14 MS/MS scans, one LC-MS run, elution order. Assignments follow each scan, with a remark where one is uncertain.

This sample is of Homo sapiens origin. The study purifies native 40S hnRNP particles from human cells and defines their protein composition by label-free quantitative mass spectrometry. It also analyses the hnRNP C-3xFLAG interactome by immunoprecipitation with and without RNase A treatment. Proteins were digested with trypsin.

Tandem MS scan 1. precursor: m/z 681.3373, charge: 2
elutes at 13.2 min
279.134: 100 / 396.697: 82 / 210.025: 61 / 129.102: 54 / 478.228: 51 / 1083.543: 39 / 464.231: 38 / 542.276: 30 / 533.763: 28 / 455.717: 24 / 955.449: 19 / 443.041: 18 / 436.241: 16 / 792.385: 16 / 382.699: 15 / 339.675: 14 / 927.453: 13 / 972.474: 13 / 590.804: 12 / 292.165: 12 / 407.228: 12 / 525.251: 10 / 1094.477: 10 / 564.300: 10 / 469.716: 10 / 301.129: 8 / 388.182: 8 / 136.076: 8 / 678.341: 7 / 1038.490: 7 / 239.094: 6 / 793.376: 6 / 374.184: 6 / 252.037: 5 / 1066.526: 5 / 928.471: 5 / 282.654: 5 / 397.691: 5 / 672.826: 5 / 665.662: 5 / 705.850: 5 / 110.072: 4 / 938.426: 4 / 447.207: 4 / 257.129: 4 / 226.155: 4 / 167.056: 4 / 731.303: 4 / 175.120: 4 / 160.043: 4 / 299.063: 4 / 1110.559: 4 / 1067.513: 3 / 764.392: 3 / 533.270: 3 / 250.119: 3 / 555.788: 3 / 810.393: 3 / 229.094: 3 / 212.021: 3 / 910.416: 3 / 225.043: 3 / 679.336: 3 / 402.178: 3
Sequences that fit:
  R[Dimethyl]GGHQNNYKPY, probability 0.85
Assigned peaks: 110.072 -> immonium H, 136.076 -> immonium Y, 226.155 -> internal-KP, 229.094 -> internal-NN, 279.134 -> y2, 282.654 -> b5++, 292.165 -> internal-YK, 339.675 -> b6++, 388.182 -> b7-NH3++, 396.697 -> b7++, 407.228 -> y3, 436.241 -> b4, 469.716 -> b8-NH3++, 478.228 -> b8++, 533.270 -> b9-H2O++, 533.763 -> b9-NH3++, 542.276 -> b9++, 564.300 -> b5, 590.804 -> b10++, 672.826 -> precursor-NH3++, 678.341 -> b6, 764.392 -> a7, 792.385 -> b7, 927.453 -> a8, 938.426 -> b8-NH3, 955.449 -> b8, 1066.526 -> b9-NH3, 1083.543 -> b9

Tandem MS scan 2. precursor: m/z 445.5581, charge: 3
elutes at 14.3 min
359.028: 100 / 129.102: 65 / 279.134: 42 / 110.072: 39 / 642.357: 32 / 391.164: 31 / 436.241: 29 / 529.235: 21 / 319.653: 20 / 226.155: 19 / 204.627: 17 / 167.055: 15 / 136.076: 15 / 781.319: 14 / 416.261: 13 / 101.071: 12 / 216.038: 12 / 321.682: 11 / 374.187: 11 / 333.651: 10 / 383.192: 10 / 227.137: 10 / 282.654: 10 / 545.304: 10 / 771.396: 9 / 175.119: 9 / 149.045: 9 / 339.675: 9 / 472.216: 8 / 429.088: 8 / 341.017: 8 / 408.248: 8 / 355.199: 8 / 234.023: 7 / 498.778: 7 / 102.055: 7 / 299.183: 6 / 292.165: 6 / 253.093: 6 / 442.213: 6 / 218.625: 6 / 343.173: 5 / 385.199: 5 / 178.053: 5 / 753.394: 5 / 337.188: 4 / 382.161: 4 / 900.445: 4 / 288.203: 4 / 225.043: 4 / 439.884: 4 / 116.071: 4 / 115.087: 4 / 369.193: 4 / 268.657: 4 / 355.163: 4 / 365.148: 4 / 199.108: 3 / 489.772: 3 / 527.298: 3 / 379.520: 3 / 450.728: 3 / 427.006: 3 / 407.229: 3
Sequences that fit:
  R[Dimethyl]GGHQNSYKPY, probability 0.85
Assigned peaks: 101.071 -> immonium Q, 110.072 -> immonium H, 136.076 -> immonium Y, 218.625 -> b4++, 279.134 -> y2, 282.654 -> b5++, 299.183 -> b3, 339.675 -> b6++, 365.148 -> internal-NSY, 374.187 -> b7-H2O++, 383.192 -> b7++, 407.229 -> y3, 408.248 -> a4, 436.241 -> b4, 439.884 -> precursor-NH3+++

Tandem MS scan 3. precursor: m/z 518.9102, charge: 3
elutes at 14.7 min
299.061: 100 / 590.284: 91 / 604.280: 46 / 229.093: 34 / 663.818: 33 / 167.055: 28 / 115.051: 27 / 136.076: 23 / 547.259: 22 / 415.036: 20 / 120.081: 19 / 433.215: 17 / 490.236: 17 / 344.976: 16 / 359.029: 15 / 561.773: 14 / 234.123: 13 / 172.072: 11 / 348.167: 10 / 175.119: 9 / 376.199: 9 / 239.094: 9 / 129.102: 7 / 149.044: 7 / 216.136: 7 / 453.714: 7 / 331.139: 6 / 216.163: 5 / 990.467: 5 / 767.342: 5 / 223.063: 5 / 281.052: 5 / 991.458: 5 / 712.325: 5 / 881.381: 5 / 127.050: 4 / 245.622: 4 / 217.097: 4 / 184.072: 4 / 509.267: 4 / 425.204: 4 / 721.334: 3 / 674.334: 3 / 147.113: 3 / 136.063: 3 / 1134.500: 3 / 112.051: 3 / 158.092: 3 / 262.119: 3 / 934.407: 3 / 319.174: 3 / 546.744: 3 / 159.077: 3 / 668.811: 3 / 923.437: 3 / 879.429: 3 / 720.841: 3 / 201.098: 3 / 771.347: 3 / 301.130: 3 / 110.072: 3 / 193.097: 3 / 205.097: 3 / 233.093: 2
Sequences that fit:
  GGNFGGR[Dimethyl]GGYGGGGGGSR, probability 0.90
Assigned peaks: 115.051 -> b2, 120.081 -> immonium F, 136.076 -> immonium Y, 158.092 -> y1-NH3, 172.072 -> internal-GN, 175.119 -> y1, 201.098 -> a3, 205.097 -> internal-FG, 229.093 -> b3, 234.123 -> internal-NF-CO, 245.622 -> y6++, 262.119 -> internal-NF, 319.174 -> y3, 433.215 -> y5, 490.236 -> y6, 547.259 -> y7, 561.773 -> y13++, 590.284 -> y14++, 604.280 -> y8, 663.818 -> y15++, 674.334 -> b7, 712.325 -> y16-NH3++, 720.841 -> y16++, 767.342 -> y9, 771.347 -> b9-NH3, 881.381 -> y11

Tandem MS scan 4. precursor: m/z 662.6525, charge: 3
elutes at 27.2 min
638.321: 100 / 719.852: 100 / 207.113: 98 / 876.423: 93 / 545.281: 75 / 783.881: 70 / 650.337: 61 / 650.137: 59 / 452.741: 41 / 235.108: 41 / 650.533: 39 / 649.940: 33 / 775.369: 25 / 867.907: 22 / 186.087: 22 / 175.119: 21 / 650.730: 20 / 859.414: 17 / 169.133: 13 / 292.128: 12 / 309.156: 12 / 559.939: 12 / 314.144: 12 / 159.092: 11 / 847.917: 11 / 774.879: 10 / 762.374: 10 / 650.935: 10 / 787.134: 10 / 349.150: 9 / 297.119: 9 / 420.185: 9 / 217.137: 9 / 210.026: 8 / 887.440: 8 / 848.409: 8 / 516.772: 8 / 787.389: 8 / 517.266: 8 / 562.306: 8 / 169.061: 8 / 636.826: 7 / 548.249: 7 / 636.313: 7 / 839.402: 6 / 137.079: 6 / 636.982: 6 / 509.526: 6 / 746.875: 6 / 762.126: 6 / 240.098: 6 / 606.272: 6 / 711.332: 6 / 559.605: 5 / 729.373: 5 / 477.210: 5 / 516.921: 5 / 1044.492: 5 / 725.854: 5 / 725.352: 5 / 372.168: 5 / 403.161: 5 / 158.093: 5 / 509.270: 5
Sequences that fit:
  AYGQQYWGQPGNR[Dimethyl]GGYR, probability 0.80
Assigned peaks: 158.093 -> y1-NH3, 159.092 -> immonium W, 175.119 -> y1, 186.087 -> internal-GQ, 207.113 -> a2, 235.108 -> b2, 292.128 -> b3, 314.144 -> internal-GQQ, 349.150 -> internal-YGQ, 372.168 -> internal-WGQ, 403.161 -> b4-NH3, 420.185 -> b4, 452.741 -> y8++, 477.210 -> internal-YGQQ, 516.772 -> y9++, 545.281 -> y10++, 548.249 -> b5, 638.321 -> y11++, 719.852 -> y12++, 775.369 -> y13-NH3++, 783.881 -> y13++, 839.402 -> y14-NH3++, 847.917 -> y14++, 867.907 -> y15-NH3++, 876.423 -> y15++

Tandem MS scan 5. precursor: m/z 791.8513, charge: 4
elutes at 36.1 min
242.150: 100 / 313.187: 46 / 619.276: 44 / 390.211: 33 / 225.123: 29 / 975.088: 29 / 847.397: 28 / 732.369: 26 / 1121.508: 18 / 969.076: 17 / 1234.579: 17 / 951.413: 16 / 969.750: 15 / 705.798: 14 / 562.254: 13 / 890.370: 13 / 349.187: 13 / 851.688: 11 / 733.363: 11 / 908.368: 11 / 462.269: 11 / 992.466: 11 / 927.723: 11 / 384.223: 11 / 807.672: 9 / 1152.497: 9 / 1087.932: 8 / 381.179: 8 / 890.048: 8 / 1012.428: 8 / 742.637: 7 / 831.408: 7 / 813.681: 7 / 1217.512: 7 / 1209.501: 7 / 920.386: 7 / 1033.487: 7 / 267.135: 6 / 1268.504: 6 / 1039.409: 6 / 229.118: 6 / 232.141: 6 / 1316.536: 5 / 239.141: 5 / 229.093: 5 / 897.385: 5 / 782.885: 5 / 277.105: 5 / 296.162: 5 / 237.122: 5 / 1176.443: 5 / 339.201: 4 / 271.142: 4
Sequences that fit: none found

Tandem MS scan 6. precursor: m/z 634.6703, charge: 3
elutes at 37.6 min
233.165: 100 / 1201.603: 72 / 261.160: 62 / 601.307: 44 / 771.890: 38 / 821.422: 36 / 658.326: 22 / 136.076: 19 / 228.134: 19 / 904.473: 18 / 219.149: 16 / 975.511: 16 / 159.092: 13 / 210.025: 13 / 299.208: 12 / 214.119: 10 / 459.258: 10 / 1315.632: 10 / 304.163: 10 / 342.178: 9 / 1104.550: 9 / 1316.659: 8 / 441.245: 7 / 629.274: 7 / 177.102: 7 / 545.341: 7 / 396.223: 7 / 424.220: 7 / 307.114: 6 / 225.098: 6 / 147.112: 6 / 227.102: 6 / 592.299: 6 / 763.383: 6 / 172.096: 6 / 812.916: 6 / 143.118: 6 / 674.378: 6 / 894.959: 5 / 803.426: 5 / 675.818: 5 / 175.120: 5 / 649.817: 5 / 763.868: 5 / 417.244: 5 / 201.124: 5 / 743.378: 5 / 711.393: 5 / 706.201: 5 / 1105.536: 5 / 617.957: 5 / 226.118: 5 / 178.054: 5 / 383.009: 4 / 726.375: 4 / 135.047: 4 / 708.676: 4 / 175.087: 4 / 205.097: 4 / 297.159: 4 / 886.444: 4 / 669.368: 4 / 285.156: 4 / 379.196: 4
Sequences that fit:
  IFVGGLNPESP[Oxidation]TEEKIR, probability 0.70
Assigned peaks: 175.120 -> y1, 214.119 -> internal-VGG, 227.102 -> internal-PE, 228.134 -> internal-LN, 233.165 -> a2, 261.160 -> b2, 285.156 -> internal-GLN, 304.163 -> internal-FVG, 342.178 -> internal-GGLN, 417.244 -> b4, 545.341 -> y4, 592.299 -> y10-H2O++, 601.307 -> y10++, 649.817 -> y11-NH3++, 658.326 -> y11++, 674.378 -> y5, 743.378 -> y13++, 763.383 -> y14-NH3++, 771.890 -> y14++, 812.916 -> y15-NH3++, 821.422 -> y15++, 886.444 -> y16-NH3++, 894.959 -> y16++, 975.511 -> y8, 1104.550 -> y9, 1201.603 -> y10, 1315.632 -> y11

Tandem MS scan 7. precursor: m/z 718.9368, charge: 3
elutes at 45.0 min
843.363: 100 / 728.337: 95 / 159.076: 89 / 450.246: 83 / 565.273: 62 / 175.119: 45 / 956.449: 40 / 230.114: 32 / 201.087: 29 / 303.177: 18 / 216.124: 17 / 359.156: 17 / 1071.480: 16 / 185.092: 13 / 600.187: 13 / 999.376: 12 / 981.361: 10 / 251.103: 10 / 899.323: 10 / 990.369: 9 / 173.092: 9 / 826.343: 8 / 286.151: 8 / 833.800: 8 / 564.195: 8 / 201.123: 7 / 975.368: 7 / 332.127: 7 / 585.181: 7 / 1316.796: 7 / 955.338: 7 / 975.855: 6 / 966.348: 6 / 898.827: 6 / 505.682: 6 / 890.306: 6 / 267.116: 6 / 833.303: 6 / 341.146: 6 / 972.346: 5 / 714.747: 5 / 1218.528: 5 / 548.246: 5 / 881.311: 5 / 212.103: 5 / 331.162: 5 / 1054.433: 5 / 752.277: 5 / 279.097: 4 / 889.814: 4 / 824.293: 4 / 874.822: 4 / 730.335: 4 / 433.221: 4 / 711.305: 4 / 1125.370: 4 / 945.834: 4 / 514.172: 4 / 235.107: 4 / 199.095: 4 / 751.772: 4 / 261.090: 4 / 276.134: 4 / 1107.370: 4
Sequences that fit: unknown

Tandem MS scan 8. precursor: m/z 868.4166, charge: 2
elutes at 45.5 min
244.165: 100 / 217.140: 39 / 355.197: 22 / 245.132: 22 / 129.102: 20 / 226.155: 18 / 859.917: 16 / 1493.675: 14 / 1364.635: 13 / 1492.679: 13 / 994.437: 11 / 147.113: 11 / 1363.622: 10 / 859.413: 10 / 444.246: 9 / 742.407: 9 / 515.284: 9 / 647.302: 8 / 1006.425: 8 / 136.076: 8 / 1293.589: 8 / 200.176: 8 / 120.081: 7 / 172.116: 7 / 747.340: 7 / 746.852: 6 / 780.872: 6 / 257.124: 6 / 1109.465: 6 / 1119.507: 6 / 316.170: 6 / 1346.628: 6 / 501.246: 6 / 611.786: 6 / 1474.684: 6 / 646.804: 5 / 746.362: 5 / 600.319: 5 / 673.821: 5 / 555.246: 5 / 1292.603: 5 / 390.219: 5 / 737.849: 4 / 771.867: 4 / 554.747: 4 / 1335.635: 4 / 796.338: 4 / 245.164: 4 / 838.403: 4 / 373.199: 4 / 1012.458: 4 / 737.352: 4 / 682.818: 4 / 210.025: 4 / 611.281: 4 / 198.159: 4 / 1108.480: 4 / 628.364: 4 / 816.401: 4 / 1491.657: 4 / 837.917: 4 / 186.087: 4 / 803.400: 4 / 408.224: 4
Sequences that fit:
  MIAGQVLDINLAAEPK, carrying an iron(III) ion in place of three protons (+52.911 Da) at an undetermined site, probability 0.90
Assigned peaks: 129.102 -> y1-H2O, 147.113 -> y1, 186.087 -> internal-GQ, 217.140 -> a2, 226.155 -> y2-H2O, 244.165 -> y2, 245.132 -> b2, 257.124 -> internal-AGQ, 316.170 -> b3, 355.197 -> y3-H2O, 444.246 -> y4, 501.246 -> b5, 515.284 -> y5, 600.319 -> b6, 628.364 -> y6, 673.821 -> y12-NH3++, 737.352 -> y14-H2O++, 737.849 -> y14-NH3++, 742.407 -> y7, 746.362 -> y14++, 859.413 -> precursor-H2O++, 859.917 -> precursor-NH3++, 994.437 -> b9, 1006.425 -> y9-NH3, 1108.480 -> b10, 1119.507 -> y10-NH3, 1292.603 -> b12, 1335.635 -> a13, 1346.628 -> y12-NH3, 1363.622 -> b13, 1364.635 -> b13 M+1, 1474.684 -> b14-H2O, 1492.679 -> b14, 1493.675 -> b14 M+1

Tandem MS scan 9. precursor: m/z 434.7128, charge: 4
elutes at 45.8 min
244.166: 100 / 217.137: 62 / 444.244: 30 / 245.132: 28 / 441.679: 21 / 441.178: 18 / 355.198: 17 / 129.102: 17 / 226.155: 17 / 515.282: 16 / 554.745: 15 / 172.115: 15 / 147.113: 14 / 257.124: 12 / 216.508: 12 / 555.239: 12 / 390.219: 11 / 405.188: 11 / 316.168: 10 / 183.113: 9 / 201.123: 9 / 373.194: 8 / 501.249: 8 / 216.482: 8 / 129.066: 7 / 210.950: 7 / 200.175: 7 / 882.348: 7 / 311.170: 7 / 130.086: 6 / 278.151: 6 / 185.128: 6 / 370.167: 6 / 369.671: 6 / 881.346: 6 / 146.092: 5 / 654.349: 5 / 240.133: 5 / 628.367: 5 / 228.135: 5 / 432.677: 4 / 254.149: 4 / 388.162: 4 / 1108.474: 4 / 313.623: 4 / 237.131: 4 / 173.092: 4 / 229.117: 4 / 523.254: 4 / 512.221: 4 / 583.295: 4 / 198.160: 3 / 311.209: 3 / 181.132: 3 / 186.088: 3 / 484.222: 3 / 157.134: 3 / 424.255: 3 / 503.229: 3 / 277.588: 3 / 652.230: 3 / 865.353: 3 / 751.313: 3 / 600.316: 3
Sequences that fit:
  MIAGQVLDINLAAEPK + an iron(III) ion in place of three protons (+52.911 Da) (site open), probability 0.90
Assigned peaks: 129.066 -> internal-AG, 129.102 -> y1-H2O, 130.086 -> y1-NH3, 147.113 -> y1, 157.134 -> internal-IA-CO, 185.128 -> internal-IA, 186.088 -> internal-GQ, 217.137 -> a2, 226.155 -> y2-H2O, 228.135 -> internal-QV, 244.166 -> y2, 245.132 -> b2, 257.124 -> internal-AGQ, 316.168 -> b3, 355.198 -> y3-H2O, 373.194 -> b4, 444.244 -> y4, 484.222 -> b5-NH3, 501.249 -> b5, 512.221 -> y9++, 515.282 -> y5, 583.295 -> b6-NH3, 600.316 -> b6, 628.367 -> y6, 881.346 -> b8, 1108.474 -> b10

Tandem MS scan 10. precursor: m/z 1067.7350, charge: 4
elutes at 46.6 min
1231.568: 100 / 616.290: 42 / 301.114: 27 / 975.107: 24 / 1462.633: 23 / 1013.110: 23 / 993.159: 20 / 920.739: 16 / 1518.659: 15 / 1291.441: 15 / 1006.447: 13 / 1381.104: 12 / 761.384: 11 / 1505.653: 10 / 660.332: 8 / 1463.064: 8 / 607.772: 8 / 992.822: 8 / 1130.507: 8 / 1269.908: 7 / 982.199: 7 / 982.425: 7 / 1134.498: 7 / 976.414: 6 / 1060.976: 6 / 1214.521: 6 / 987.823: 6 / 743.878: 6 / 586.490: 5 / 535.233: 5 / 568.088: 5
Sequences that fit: no peptide assigned

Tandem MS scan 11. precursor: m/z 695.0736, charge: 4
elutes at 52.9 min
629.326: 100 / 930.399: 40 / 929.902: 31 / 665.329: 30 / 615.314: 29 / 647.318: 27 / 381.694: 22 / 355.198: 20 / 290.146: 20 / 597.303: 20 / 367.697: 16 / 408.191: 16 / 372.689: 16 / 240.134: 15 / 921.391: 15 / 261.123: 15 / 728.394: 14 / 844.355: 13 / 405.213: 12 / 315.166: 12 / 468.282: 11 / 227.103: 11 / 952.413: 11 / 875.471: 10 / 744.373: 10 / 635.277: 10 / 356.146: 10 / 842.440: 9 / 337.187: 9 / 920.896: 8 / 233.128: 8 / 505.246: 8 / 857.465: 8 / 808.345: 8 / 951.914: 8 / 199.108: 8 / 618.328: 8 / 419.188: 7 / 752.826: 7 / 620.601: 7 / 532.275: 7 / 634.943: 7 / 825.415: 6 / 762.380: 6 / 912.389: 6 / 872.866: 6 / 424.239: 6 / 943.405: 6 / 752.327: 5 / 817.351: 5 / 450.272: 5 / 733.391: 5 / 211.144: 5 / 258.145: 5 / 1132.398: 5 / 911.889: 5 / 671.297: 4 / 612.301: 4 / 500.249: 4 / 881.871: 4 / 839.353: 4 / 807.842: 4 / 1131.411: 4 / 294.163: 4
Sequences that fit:
  EKPYFPIPEEYTFIQNVPLEDR with an iron(III) ion in place of three protons (+52.911 Da); the site is not settled, probability 0.90
Assigned peaks: 199.108 -> internal-PE-CO, 211.144 -> internal-PI, 227.103 -> internal-PE, 233.128 -> internal-PY-CO, 240.134 -> b2-H2O, 258.145 -> b2, 261.123 -> internal-PY, 290.146 -> y2, 315.166 -> y5++, 337.187 -> b3-H2O, 355.198 -> b3, 372.689 -> b6-H2O++, 381.694 -> b6++, 408.191 -> internal-PYF, 419.188 -> y3, 500.249 -> b4-H2O, 505.246 -> internal-PYFP, 532.275 -> y4, 612.301 -> y5-NH3, 618.328 -> internal-PYFPI, 629.326 -> y5, 647.318 -> b5-H2O, 665.329 -> b5, 728.394 -> y6, 744.373 -> b6-H2O, 762.380 -> b6, 825.415 -> y7-NH3, 842.440 -> y7, 875.471 -> b7, 951.914 -> y15++, 952.413 -> y15++ M+1

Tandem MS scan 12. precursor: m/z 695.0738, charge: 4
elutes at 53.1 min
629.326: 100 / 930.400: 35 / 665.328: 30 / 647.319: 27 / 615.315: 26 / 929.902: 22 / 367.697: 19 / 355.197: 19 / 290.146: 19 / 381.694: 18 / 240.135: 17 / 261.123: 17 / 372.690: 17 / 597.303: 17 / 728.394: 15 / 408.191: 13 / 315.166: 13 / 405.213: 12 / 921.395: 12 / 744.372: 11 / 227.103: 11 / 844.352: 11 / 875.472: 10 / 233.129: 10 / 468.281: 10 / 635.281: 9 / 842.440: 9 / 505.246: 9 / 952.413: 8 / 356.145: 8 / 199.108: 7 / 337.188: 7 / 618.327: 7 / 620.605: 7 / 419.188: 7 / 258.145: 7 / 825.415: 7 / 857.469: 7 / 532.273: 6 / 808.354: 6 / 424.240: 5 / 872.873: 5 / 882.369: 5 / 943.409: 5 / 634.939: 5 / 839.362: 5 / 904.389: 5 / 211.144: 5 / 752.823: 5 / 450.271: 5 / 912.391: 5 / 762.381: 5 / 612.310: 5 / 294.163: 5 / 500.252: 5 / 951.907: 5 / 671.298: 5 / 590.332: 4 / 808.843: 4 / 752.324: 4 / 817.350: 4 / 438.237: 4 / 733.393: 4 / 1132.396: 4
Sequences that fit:
  EKPYFPIPEEYTFIQNVPLEDR with an iron(III) ion in place of three protons (+52.911 Da) (unlocalised), probability 0.90
Assigned peaks: 211.144 -> internal-PI, 233.129 -> internal-PY-CO, 240.135 -> b2-H2O, 258.145 -> b2, 261.123 -> internal-PY, 290.146 -> y2, 315.166 -> y5++, 337.188 -> b3-H2O, 355.197 -> b3, 372.690 -> b6-H2O++, 381.694 -> b6++, 408.191 -> internal-PYF, 419.188 -> y3, 438.237 -> b7++, 500.252 -> b4-H2O, 505.246 -> internal-PYFP, 532.273 -> y4, 618.327 -> internal-PYFPI, 629.326 -> y5, 647.319 -> b5-H2O, 665.328 -> b5, 728.394 -> y6, 744.372 -> b6-H2O, 762.381 -> b6, 825.415 -> y7-NH3, 842.440 -> y7, 875.472 -> b7, 904.389 -> b14++, 951.907 -> y15++, 952.413 -> y15++ M+1

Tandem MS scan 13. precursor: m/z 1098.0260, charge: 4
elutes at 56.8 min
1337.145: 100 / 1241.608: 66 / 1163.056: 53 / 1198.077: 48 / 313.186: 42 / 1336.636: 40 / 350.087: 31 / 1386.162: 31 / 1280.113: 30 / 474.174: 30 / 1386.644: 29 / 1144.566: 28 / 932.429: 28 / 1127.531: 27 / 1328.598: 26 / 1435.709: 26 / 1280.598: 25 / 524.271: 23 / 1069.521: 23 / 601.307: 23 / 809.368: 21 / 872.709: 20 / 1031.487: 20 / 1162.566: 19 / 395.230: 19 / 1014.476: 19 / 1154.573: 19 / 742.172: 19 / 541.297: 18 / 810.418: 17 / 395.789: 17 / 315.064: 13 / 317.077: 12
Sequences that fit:
  QALVEFEDVLGAC[Carbamidomethyl]NAVNYAADNQIYIAGHPAFVNYSTSQK selected as M+1, probability 0.30
  QALVEFEDVLGAC[Carbamidomethyl]N[Deamidated]AVNYAADNQIYIAGHPAFVNYSTSQK, probability 0.25
  QALVEFEDVLGAC[Carbamidomethyl]NAVNYAADN[Deamidated]QIYIAGHPAFVNYSTSQK, probability 0.10
  QALVEFEDVLGAC[Carbamidomethyl]NAVN[Deamidated]YAADNQIYIAGHPAFVNYSTSQK, probability 0.10
Assigned peaks, assuming the first: 313.186 -> b3, 395.230 -> b4-NH3, 524.271 -> b5-NH3, 541.297 -> b5, 809.368 -> y7-H2O, 810.418 -> y15++, 932.429 -> b8, 1014.476 -> b9-NH3, 1031.487 -> b9, 1069.521 -> y19++, 1127.531 -> y10-NH3, 1144.566 -> b10, 1162.566 -> y21++, 1198.077 -> y22++, 1241.608 -> y11, 1336.636 -> y24++, 1337.145 -> y24++ M+1, 1386.162 -> y25++, 1435.709 -> y13

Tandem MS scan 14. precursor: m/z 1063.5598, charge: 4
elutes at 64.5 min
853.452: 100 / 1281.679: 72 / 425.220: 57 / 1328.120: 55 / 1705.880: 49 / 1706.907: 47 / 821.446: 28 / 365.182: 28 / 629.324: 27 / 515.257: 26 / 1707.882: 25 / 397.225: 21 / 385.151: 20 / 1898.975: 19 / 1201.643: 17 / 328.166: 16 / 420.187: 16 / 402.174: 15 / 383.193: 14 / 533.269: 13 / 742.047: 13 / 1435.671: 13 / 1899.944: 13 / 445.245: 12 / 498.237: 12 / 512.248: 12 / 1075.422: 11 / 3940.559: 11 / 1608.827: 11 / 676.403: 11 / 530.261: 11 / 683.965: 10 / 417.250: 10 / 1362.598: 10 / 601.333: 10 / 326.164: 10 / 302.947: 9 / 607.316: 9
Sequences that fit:
  QSILEGVNM[Oxidation]NHPPPSALLPSPTFVPPMVPSLYPVSLYSR selected as M+3, probability 0.40
  QSILEGVNMNHPPPSALLP[Oxidation]SPTFVPPMVPSLYPVSLYSR selected as M+3, probability 0.05
  QSILEGVNMNHPPPSALLPSP[Oxidation]TFVPPMVPSLYPVSLYSR selected as M+3, probability 0.05
The doubt is over which residue is modified.
Assigned peaks, assuming the first: 328.166 -> internal-PMV, 383.193 -> internal-PSPT, 425.220 -> y3, 445.245 -> internal-PTFV, 512.248 -> internal-PMVPS, 530.261 -> internal-PSPTF, 607.316 -> y5-H2O, 629.324 -> internal-PSPTFV, 821.446 -> y7, 853.452 -> y15++, 1281.679 -> y11, 1608.827 -> y14, 1705.880 -> y15